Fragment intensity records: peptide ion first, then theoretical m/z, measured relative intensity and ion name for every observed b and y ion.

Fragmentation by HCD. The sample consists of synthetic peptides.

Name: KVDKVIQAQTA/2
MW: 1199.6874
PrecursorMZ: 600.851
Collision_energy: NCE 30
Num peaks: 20
191.1026 100 y2
228.1707 12 b2
319.1612 19 y3
343.1976 19 b3
390.1983 9 y4
406.2554 7 b7++
441.7740 23 b8++
471.2926 23 b4
505.8033 46 b9++
518.2569 19 y5
556.3271 45 b10++
570.3610 37 b5
631.3409 7 y6
683.4450 41 b6
811.5036 51 b7
858.5043 8 y8
882.5407 61 b8
973.5313 23 y9
1010.5993 59 b9
1072.5997 12 y10

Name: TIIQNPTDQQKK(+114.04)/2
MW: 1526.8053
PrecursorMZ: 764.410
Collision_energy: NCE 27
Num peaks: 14
215.1390 39 b2
261.1557 14 y1
328.2231 9 b3
389.2507 11 y2
431.2249 10 y6++
536.7727 7 y8++
570.3246 11 b5
600.8020 10 y9++
657.3441 38 y10++
760.3948 7 y5
958.4952 100 y7
1072.5382 50 y8
1200.5967 17 y9
1313.6808 10 y10

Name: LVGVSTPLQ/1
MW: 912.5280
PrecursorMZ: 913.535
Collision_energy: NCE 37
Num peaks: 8
147.0764 9 y1
213.1598 63 b2
260.1605 15 y2
270.1812 100 b3
357.2133 61 y3
369.2496 7 b4
458.2609 15 y4
557.3293 2 b6

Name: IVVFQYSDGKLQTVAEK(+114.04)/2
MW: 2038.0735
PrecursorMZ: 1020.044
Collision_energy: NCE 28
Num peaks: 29
213.1598 69 b2
261.1557 100 y1
312.2282 63 b3
390.1983 43 y2
459.2966 10 b4
461.2354 90 y3
560.3038 14 y4
587.3552 14 b5
661.3515 20 y5
750.4185 10 b6
789.4101 11 y6
790.8994 7 y13++
864.4336 26 y14++
902.4942 14 y7
913.9678 17 y15++
952.4775 12 b8
963.5020 24 y16++
1087.6106 28 y9
1202.6376 20 y10
1250.6780 17 b11
1289.6696 45 y11
1378.7366 11 b12
1452.7329 52 y12
1479.7842 13 b13
1578.8527 17 b14
1580.7915 19 y13
1649.8898 10 b15
1727.8599 18 y14
1778.9324 11 b16

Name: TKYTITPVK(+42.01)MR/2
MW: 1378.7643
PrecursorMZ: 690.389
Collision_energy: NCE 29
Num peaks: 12
175.1190 4 y1
230.1499 41 b2
393.2133 27 b3
494.2609 9 b4
607.3450 11 b5
639.8655 11 y10++
672.3862 54 y5
708.3926 6 b6
773.4338 66 y6
886.5179 32 y7
987.5656 61 y8
1150.6289 100 y9

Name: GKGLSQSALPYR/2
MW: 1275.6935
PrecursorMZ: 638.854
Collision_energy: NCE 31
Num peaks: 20
175.1190 22 y1
186.1237 47 b2
243.1452 14 b3
338.1823 3 y2
356.2292 20 b4
435.2350 67 y3
443.2613 6 b5
548.3191 17 y4
571.3198 5 b6
610.3433 16 y11++
619.3562 24 y5
658.3519 4 b7
706.3882 49 y6
729.3890 7 b8
834.4468 35 y7
842.4730 13 b9
921.4789 100 y8
1034.5629 19 y9
1091.5844 87 y10
1102.5891 2 b11

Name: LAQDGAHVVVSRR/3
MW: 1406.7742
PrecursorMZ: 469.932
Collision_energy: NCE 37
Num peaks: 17
166.1137 2 y2++
175.1190 64 y1
185.1284 20 b2
308.6981 4 y5++
331.2201 2 y2
358.2323 9 y6++
418.2521 18 y3
426.7617 17 y7++
462.2803 7 y8++
490.7910 100 y9++
517.3205 7 y4
548.3045 39 y10++
612.3338 40 y11++
616.3889 16 y5
647.8524 57 y12++
715.4573 10 y6
852.5162 2 y7

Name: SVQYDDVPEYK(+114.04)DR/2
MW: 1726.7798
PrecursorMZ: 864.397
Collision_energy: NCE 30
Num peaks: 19
175.1190 6 y1
187.1077 13 b2
290.1459 3 y2
315.1663 22 b3
461.2249 4 y6++
478.2296 3 b4
532.2838 4 y3
593.2566 3 b5
695.3471 8 y4
708.2835 3 b6
807.3519 2 b7
824.3897 3 y5
904.4047 4 b8
921.4424 100 y6
1020.5109 15 y7
1135.5378 11 y8
1250.5648 16 y9
1413.6281 17 y10
1541.6866 2 y11